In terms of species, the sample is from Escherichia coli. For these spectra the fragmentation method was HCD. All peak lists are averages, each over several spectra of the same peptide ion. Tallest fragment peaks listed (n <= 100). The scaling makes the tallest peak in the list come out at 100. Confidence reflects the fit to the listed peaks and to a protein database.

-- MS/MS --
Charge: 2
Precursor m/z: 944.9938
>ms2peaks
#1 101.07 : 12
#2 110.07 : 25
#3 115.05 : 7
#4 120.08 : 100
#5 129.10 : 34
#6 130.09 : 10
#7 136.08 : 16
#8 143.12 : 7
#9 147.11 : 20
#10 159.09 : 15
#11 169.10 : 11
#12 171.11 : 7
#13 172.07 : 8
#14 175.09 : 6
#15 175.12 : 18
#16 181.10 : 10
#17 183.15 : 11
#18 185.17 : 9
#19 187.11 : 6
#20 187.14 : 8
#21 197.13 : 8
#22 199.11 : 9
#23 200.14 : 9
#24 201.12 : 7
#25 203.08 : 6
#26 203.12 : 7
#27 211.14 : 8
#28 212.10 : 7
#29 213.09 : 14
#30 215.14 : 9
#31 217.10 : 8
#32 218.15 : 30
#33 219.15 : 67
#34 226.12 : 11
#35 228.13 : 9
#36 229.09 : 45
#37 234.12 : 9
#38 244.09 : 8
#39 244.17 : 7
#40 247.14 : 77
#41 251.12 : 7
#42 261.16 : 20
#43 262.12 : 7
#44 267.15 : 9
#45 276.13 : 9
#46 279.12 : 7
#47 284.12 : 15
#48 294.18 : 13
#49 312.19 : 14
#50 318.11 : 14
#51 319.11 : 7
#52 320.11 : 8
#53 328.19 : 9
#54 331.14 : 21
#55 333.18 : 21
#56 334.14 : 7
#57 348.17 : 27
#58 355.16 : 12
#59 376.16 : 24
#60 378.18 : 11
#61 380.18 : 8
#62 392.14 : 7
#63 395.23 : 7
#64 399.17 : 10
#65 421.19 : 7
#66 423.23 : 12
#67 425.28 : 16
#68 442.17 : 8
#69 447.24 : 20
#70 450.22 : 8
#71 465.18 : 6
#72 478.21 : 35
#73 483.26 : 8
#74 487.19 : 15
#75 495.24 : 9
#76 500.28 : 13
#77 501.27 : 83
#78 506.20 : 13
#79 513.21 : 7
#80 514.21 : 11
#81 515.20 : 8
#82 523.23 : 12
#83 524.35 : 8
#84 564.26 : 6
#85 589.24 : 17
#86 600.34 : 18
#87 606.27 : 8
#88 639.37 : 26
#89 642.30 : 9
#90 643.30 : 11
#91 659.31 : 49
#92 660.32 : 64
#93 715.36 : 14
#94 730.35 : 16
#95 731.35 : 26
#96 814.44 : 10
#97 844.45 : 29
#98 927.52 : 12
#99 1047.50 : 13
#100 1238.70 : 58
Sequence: GGNFFQPTILVDVPAN(deam)AK - 0.99
Modifications: deamidation on N16
Calculated mass: 1887.9731 Da
Bonds covered: 13 of 17
Protein: Succinate-semialdehyde dehydrogenase [NADP(+)] GabD (gabD, P25526)
Location: 364-381
Order not fixed by the main ion series: P7-I9, P14-A15
Fragment annotation: 101.07: imm Q, 115.05: b2, 120.08: imm F, 129.10: y1-H2O, 130.09: y1-NH3, 147.11: y1, 200.14: y2-H2O, 201.12: y2-NH3, 218.15: y2, 229.09: b3, 284.12: internal-PAN(deam), 294.18: internal-PTI-H2O, 312.19: internal-PTI, 328.19: internal-LVD, 333.18: y3, 348.17: a4, 355.16: internal-PAN(deam)A, 376.16: b4, 425.28: internal-PTIL, 495.24: a5, 501.27: y5, 506.20: b5-NH3, 523.23: b5, 524.35: internal-PTILV, 600.34: y6, 639.37: internal-PTILVD, 715.36: y7, 814.44: y8, 927.52: y9, 1238.70: y12